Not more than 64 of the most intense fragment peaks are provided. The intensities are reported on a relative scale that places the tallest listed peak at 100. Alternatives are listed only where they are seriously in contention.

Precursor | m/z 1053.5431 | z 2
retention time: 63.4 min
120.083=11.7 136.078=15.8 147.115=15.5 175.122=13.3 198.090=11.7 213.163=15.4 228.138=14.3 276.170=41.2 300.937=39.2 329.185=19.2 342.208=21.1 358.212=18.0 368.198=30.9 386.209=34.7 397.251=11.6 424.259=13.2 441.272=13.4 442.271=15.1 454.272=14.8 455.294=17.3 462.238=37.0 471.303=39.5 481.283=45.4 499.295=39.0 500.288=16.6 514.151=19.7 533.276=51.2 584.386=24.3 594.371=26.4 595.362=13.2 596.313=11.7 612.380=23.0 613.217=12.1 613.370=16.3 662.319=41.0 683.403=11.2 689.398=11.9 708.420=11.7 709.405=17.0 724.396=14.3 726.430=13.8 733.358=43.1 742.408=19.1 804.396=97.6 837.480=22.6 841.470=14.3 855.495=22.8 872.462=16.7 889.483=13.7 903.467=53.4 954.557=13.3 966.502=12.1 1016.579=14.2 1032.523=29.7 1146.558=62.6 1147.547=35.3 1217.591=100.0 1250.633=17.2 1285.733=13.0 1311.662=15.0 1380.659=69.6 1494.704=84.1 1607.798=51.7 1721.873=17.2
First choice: GIGSALLNYANEVAAEAGETR
Confidence: confident
Other candidates: n/a
Chemical formula: C89H144N26O33 | Calculated monoisotopic mass: 2105.0389 Da | Mass error: +15.5 ppm | Matched intensity: 67% | Bond coverage: 15 of 20 | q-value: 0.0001 | Source protein: Acetyltransferase (BTBSAS_190029, A0A1D2K5U5) | Taxon: Brochothrix thermosphacta
Ions assigned: 1217.591: y12; 804.396: y8; 1494.704: y14; 1380.659: y13; 1146.558: y11; 903.467: y9; 1607.798: y15; 533.276: y5; 481.283: b6-H2O; 733.358: y7; 276.170: y2; 662.319: y6; 471.303: a6; 499.295: b6; 462.238: y4; 386.209: b5; 368.198: b5-H2O; 594.371: b7-H2O; 584.386: a7; 612.380: b7; 329.185: IGSA internal; 358.212: a5; 709.405: b8-NH3; 872.462: b9-NH3; 136.078: immonium Y; 228.138: b3; 726.430: b8; 889.483: b9; 175.122: y1; 708.420: b8-H2O

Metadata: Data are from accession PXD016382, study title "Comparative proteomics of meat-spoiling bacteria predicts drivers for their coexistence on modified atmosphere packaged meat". The sample: material: bacterial cells; medium: meat simulation medium; time: exponential growth phase. Enzymatic digestion was performed using trypsin. Which instrument and fragmentation? Q Exactive HF-X and HCD.